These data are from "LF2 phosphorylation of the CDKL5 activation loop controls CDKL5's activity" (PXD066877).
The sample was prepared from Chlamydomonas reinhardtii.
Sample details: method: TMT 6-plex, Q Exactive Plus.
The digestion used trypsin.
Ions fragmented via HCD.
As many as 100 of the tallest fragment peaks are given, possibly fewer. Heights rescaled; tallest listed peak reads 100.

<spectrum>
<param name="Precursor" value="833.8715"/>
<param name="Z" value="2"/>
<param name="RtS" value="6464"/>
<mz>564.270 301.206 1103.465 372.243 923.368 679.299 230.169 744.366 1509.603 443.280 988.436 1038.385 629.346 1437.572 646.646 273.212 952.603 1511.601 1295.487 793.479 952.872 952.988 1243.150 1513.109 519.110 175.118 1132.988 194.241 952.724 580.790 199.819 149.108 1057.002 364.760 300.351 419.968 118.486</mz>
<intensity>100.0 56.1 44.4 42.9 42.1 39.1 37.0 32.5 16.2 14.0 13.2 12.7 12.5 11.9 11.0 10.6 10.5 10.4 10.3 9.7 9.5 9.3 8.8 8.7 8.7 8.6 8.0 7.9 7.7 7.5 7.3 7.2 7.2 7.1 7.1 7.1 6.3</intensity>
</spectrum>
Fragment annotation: y1+ at 175.118 | y6+ at 564.270 | y7+ at 679.299 | y9+ at 923.368 | y10+ at 1038.385 | y13+ at 1295.487 | b1+ at 301.206 | b2+ at 372.243 | b3+ at 443.280 | b5+ at 629.346 | b6+ at 744.366 | b8+ at 988.436 | b9+ at 1103.465 | a1+ at 273.212 | intact tag at 230.169
Peptide candidates: {"[TMT6plex]-AAAGEDEDDASSSGR": 0.99}
Formula: C61[13C]4H104N19[15N]O31 | Error: +0.2 ppm | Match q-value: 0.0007 | Species: Chlamydomonas reinhardtii | Stretches of unproven order: G4-E5, E7-D8, A10-G14